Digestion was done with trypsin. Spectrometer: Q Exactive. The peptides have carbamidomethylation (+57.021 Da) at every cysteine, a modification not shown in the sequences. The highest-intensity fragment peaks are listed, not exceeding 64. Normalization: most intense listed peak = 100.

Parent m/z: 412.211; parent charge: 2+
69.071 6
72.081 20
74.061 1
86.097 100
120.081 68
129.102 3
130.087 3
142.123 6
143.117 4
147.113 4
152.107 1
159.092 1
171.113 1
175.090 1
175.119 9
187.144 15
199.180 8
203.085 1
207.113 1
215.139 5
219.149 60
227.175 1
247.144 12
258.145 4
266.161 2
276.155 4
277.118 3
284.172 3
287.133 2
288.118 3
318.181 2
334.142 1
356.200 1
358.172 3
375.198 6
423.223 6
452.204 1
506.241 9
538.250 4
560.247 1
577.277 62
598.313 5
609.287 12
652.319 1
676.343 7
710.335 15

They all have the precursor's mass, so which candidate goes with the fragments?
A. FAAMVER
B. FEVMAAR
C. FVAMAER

C. How many b and y ions does each candidate match? 2 for A, 3 for B and 7 for C.

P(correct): 0.98
Ion assignments:
| m/z | ion |
|---|---|
| 72.081 | V immonium |
| 120.081 | F immonium |
| 143.117 | int VA-CO |
| 171.113 | int VA |
| 175.090 | int AM-CO |
| 175.119 | y1 |
| 203.085 | int AM |
| 219.149 | a2 |
| 247.144 | b2 |
| 287.133 | y2-NH3 |
| 318.181 | b3 |
| 358.172 | y3-NH3 |
| 375.198 | y3 |
| 506.241 | y4 |
| 560.247 | y5-NH3 |
| 577.277 | y5 |
| 676.343 | y6 |
Likely co-fragmented peptide: ITADFEK (2+), giving y1 147.113, b2 215.139, y2 276.155, y3 423.223, y4 538.250, y5 609.287, y6 710.335